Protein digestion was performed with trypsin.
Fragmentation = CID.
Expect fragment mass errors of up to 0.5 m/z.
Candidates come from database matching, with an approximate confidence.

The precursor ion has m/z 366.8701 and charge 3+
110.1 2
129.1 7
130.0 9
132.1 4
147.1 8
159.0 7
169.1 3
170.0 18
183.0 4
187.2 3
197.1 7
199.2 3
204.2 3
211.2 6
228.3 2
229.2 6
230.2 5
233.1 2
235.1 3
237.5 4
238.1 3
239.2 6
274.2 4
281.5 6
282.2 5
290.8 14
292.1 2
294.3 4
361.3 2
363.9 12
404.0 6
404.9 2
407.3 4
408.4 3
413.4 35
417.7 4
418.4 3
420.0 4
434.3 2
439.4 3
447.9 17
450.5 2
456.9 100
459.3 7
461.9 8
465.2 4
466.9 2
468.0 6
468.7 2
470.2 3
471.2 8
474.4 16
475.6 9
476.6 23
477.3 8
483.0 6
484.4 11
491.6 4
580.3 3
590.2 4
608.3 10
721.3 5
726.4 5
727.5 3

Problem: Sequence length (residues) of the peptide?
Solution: It contains 9 residues.

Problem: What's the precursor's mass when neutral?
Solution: Subtract 1.00728 from the m/z and multiply the result by 3: 1097.588 Da.

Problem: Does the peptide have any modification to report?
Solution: None.

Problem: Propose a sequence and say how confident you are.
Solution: WSVDHLITK
Match confidence: 99%

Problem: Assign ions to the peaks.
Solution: imm H 110.1, y_1-NH3 130.0, y_1 147.1, b_2 274.2, y_6(2+) 363.9, y_7(2+) 413.4, y_8-H2O(2+) 447.9, y_8(2+) 456.9, y_4 474.4, b_8(2+) 476.6, y_6 726.4, y_6 M+1 727.5

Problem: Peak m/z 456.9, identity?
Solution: The annotation at m/z 456.9 is y_8(2+), which stands for the last 8 residues (SVDHLITK), charge 2+.

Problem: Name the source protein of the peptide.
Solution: DoxD-like family protein (B9G79_14650, A0A1Z3NB91, Bdellovibrio bacteriovorus), residues 133 to 141.

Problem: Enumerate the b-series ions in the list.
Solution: b2 and b8.